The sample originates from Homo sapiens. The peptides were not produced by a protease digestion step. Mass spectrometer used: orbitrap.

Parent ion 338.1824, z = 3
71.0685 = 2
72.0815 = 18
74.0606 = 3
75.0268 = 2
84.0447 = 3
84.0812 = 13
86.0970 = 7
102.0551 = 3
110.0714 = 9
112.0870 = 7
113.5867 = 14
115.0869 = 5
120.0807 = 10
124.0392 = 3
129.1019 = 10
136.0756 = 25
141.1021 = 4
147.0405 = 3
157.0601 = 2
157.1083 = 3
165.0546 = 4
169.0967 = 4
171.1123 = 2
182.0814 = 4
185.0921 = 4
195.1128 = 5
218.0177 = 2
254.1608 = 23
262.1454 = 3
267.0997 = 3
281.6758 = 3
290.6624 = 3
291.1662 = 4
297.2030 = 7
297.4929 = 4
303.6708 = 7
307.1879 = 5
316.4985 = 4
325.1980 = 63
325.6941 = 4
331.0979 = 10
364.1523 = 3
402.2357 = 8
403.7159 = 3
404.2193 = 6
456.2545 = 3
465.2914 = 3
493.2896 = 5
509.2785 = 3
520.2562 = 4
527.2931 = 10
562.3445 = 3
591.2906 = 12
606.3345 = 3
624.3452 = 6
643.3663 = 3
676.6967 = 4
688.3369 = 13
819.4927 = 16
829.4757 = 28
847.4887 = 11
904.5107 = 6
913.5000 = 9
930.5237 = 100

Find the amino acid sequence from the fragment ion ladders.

A precursor at m/z 338.1824 with charge 3+ means a neutral mass of 1011.525 Da.

y series from the C-terminal end, starting value H2O + H+ (19.018):
y2 267.0997: +248.0819 = a gap that fits M(+15.99) + T (order open)
y3 364.1523: +97.0526 = P
y4 520.2562: +156.1039 = R
y5 591.2906: +71.0344 = A
y6 688.3369: +97.0463 = P
From the last y ion up to MH+: 324.20 = a gap, left open

Beginning at a proton (1.007), read the b ions from the N-terminus:
b2 254.1608: +253.1535 = a gap that fits P + R (order open)
b3 325.1980: +71.0372 = A
b5 493.2896: +168.0916 = a gap that fits A + P (order open)
b ion 847.4887: +354.1991 = a gap, left open
Beyond the last b ion, up to the whole peptide (MH+, less water): 147.03 = M(+15.99)

From b 847.4887, y 267.0997 and the neutral mass: 101.05 = T

Together the steps give [253.1535]APARPTM[Oxidation], with each open stretch written as its mass.

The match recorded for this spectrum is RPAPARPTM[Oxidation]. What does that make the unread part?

RP accounts for the 253.1535 gap (calc. 253.154).
Calculated mass 1011.528 Da; observed 1011.525 Da.

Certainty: high, 99%
Assigned peaks: 74.0606: imm T, 102.0551: y1-CH4SO, 112.0870: imm R-NH3, 254.1608: b2, 267.0997: y2, 297.2030: a3, 307.1879: b3-H2O, 325.1980: b3, 364.1523: y3, 456.2545: y4-CH4SO, 465.2914: a5, 493.2896: b5, 520.2562: y4, 527.2931: y5-CH4SO, 591.2906: y5, 624.3452: y6-CH4SO, 688.3369: y6, 819.4927: a8, 829.4757: b8-H2O, 847.4887: b8